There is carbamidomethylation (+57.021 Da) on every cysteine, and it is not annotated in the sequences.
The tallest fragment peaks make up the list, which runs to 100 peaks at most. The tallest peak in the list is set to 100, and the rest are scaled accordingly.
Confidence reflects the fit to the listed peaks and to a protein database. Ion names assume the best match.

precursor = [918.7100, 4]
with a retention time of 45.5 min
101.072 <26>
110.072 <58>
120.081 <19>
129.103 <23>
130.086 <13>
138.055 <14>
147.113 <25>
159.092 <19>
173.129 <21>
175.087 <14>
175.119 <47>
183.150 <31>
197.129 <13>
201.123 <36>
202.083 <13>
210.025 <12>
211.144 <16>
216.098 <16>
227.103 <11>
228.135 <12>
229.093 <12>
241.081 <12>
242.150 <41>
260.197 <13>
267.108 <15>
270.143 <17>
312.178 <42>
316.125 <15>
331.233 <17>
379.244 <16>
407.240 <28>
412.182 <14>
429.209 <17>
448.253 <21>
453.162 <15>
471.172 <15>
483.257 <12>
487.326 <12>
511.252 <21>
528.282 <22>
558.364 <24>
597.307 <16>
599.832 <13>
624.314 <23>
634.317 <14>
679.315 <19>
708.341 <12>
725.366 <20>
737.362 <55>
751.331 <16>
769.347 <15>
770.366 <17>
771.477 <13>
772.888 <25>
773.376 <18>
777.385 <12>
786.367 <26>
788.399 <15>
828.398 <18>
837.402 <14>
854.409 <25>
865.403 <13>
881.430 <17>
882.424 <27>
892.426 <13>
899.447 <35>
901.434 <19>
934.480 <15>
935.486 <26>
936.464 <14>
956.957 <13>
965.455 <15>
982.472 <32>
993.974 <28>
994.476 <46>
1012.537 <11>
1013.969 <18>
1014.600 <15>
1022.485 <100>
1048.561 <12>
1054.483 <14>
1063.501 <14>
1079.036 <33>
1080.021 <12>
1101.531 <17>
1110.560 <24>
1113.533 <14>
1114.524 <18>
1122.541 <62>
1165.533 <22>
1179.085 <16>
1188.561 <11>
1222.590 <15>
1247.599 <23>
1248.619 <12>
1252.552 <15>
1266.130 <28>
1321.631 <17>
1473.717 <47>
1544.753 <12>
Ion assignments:
m/z 1022.485: y18(2+)
m/z 1122.541: y20(2+)
m/z 110.072: Imm-H
m/z 737.362: y12(2+)
m/z 1473.717: y12
m/z 175.119: y1
m/z 994.476: y17(2+)+i
m/z 312.178: y2
m/z 242.150: int LQ
m/z 201.123: b2
m/z 899.447: b8
m/z 1079.036: y19(2+)
m/z 982.472: y8
m/z 993.974: y17(2+)
m/z 1266.130: y23(2+)
m/z 882.424: b8-NH3
m/z 786.367: b7
m/z 101.072: Imm-Q
m/z 854.409: y7
m/z 772.888: y13(2+)
m/z 1110.560: y9
m/z 624.314: y10(2+)
m/z 528.282: b5
m/z 173.129: a2
m/z 511.252: b5-NH3
m/z 725.366: y6
m/z 901.434: y15(2+)
m/z 1013.969: y18-NH3(2+)
m/z 828.398: y14-NH3(2+)
m/z 1321.631: y24-NH3(2+)
m/z 881.430: b8-H2O
m/z 429.209: b4
m/z 1179.085: y21(2+)
m/z 216.098: int QS
m/z 597.307: y5
m/z 965.455: y16(2+)
m/z 316.125: int SNN
m/z 769.347: b7-NH3
m/z 267.108: int EH
m/z 1222.590: y22(2+)
m/z 412.182: b4-NH3
m/z 1113.533: y20-H2O(2+)
m/z 956.957: y16-NH3(2+)
m/z 202.083: int SN
m/z 892.426: y15-H2O(2+)
m/z 708.341: y6-NH3
m/z 229.093: int NN
m/z 228.135: int LGG
m/z 1544.753: y13
m/z 227.103: int PE
m/z 1012.537: b9
Peptide call: LSNNVEELLQSSLSLGGQEQAPEHKQEQGVEHR selected as M+1
Reliability: strong, 90%
Intensity explained: 62% | Source protein: Acrosin-binding protein (ACRBP, Q8NEB7) | Location: 172-204 | Precursor neutral mass: 3670.811 Da (M+1 peak) | Order not fixed by the main ion series: L1-S2, E19-Q20, P22-E23, G29-E31

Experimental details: Origin (species): Homo sapiens. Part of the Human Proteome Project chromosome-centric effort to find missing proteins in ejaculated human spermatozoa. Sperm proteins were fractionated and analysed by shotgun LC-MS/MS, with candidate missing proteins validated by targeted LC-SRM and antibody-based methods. Conditions of this sample: material: ejaculated spermatozoa. Cleavage enzyme: trypsin. The experiment used HCD for fragmentation.